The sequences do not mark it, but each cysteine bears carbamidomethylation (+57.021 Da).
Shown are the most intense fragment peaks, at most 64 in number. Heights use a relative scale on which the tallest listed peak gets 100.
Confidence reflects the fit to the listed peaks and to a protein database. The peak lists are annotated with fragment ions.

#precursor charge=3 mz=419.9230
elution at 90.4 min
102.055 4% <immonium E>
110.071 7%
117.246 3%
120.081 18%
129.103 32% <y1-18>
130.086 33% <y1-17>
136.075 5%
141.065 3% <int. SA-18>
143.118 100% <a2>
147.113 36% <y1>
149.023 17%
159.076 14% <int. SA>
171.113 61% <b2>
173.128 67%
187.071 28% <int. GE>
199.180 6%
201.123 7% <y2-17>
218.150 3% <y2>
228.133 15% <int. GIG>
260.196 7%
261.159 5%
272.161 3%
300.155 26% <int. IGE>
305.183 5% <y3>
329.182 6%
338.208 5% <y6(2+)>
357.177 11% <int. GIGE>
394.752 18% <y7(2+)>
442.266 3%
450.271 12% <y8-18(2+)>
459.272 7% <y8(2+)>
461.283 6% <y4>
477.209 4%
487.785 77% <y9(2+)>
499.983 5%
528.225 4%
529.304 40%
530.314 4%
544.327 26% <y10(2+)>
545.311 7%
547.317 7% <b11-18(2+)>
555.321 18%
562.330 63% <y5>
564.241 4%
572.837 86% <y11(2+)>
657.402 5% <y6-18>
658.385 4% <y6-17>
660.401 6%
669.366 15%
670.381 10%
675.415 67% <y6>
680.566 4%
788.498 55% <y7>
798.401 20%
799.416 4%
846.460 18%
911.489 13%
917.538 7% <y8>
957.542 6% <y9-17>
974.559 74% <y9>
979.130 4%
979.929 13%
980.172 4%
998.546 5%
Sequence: IGIGELITRSAK (prob. 0.99)
Modifications: none; Calculated mass: 1256.7452 Da; Error: +1.5 ppm; Matched intensity: 72%; Backbone bonds with an ion: 11 of 11

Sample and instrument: Material from Homo sapiens was analysed. Recorded for this sample: method: Q Exactive, LC-MS/MS. Peptides were generated by digestion with trypsin. Acquired with HCD fragmentation.